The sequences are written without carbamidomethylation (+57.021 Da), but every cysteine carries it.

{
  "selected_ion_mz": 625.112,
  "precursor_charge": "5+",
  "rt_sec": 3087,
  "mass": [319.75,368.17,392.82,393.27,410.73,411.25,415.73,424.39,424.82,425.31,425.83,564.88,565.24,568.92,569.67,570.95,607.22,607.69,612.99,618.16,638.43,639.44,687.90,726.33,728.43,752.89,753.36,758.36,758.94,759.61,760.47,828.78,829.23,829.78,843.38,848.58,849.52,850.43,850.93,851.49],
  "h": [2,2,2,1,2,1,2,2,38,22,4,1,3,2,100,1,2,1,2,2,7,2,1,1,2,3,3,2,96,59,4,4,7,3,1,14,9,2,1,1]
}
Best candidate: none found
Observed mass: 3120.524 Da

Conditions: Biological source: Homo sapiens. Experimental condition: material: DGCR8 protein gel band; genotype: coilin knockdown; extract: in-gel tryptic digest. The digestion used trypsin. Peptides were fragmented with CID and the spectra were recorded on Orbitrap Fusion. Fragment tolerance: 0.5 m/z.